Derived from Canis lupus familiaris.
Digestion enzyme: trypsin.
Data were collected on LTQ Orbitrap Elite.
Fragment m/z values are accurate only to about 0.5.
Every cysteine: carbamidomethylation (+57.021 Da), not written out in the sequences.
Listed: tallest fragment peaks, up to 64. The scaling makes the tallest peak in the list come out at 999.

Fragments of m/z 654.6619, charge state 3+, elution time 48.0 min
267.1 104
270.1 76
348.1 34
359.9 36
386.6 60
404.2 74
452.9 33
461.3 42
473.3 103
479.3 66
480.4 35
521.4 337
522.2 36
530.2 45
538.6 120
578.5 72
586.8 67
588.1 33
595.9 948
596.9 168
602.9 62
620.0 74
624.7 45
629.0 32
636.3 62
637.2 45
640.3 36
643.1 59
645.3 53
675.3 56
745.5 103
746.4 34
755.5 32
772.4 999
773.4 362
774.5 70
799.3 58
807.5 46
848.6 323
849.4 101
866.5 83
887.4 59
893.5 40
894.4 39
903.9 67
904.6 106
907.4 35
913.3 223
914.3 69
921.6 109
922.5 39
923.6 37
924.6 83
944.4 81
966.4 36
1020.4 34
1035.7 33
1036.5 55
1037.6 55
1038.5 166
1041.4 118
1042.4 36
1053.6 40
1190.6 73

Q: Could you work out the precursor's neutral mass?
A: The expression (m/z − 1.00728) × 3 evaluates to 1960.964 Da.

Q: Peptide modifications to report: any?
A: None.

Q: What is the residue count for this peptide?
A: Number of residues: 18.

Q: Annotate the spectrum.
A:
473.3  y4
675.3  y6
772.4  y7
887.4  y8
944.4  y9
1041.4  y10
521.4  y10^2+
578.5  y11^2+
848.6  y16^2+
913.3  y17^2+
267.1  b2
479.3  b4
807.5  b7
404.2  b7^2+
921.6  b8
538.6  b10^2+
1190.6  b11
595.9  b11^2+
745.5  b14^2+
893.5  a8
773.4  y7 13C
922.5  b8 13C
1042.4  y10 13C

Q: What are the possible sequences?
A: HEVLKAENPGDPSDLQGR
ID confidence: 0.99
Other candidates: none found

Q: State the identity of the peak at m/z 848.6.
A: The peak at m/z 848.6 is assigned to y16^2+, which represents the last 16 residues (VLKAENPGDPSDLQGR), charge 2+.

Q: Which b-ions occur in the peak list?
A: b2, b4, b7, b8, b10, b11 and b14.

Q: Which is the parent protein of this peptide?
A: Periplakin (PPL, A0A8I3P0I4), residues 496 to 513 (other genes whose proteins hold it: 5).

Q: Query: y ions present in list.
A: y4, y6, y7, y8, y9, y10, y11, y16 and y17.